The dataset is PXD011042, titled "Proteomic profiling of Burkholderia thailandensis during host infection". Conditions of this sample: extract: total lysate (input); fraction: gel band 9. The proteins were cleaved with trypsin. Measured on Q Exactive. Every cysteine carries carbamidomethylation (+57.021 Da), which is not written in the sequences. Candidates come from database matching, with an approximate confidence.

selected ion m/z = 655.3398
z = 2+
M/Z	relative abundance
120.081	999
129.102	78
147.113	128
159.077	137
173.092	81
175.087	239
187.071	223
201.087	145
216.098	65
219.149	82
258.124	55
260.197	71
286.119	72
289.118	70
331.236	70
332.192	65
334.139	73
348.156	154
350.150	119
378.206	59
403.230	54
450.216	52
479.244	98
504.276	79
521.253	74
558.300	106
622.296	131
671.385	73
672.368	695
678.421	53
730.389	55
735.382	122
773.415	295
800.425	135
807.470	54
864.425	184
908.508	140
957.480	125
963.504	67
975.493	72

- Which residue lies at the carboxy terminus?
  K, lysine.

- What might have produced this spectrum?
  1. ADSQTETFVALK (0.90)

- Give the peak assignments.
  120.08 Imm-F | 129.10 y1-H2O | 147.11 y1 | 159.08 a2 | 187.07 b2 | 260.20 y2 | 331.24 y3 | 678.42 y6 | 807.47 y7 | 908.51 y8

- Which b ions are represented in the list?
  b2.

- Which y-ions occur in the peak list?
  y1, y2, y3, y6, y7 and y8.